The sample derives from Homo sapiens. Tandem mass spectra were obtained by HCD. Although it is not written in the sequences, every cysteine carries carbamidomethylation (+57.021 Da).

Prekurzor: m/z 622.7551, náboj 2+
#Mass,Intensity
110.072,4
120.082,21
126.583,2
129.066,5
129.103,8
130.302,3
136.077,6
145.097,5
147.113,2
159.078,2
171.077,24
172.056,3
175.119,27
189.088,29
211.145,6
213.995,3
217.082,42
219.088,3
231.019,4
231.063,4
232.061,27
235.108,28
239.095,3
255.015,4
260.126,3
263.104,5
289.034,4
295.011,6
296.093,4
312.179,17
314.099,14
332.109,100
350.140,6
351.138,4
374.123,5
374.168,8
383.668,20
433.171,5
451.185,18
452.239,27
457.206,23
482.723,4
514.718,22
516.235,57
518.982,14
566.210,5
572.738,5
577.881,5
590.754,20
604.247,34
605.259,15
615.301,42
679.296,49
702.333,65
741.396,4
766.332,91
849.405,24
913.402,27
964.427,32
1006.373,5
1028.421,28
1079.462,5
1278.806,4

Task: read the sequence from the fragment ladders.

With m/z 622.7551 and charge 2+, the precursor has a neutral mass of 1243.496 Da.

Take water plus a proton (19.018) as the start and read the y series from the C-terminus:
y1 175.119: +156.101 = R
y2 312.179: +137.060 = H
y4 516.235: +204.056 = a mass that would fit G + M(+15.99)
y5 679.296: +163.061 = Y
y6 766.332: +87.036 = S
y7 913.402: +147.070 = F
y8 1028.421: +115.019 = D
Beyond the last y ion, up to the whole peptide (MH+): 216.08 = a mass that would fit D + T, or E + S

From the N-terminus, the b series, with one proton (1.007) as its origin:
b2 217.082: +216.075 = a mass that would fit D + T, or E + S
b3 332.109: +115.027 = D
b5 566.210: +234.101 = a mass that would fit A + Y, or F + S, or H + P

Combined: [216.075]DFSY[204.056]HR. These steps give only the mass of each gap.

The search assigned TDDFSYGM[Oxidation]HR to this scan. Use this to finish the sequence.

TD accounts for the 216.075 gap (calc. 216.075).
GM[Oxidation] accounts for the 204.056 gap (calc. 204.057).
Calculated mass 1243.493 Da; observed 1243.496 Da.

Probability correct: 99%
Labelled peaks:
110.072	immonium H
120.082	immonium F
136.077	immonium Y
175.119	y1
189.088	a2
217.082	b2
231.063	int. DD
235.108	int. FS
263.104	int. DF
312.179	y2
314.099	b3-H2O
332.109	b3
383.668	y6^2
452.239	y4-CH4SO
457.206	y7^2
514.718	y8^2
516.235	y4
566.210	b5
590.754	p-CH4SO^2
615.301	y5-CH4SO
679.296	y5
702.333	y6-CH4SO
766.332	y6
849.405	y7-CH4SO
913.402	y7
964.427	y8-CH4SO
1028.421	y8
1079.462	y9-CH4SO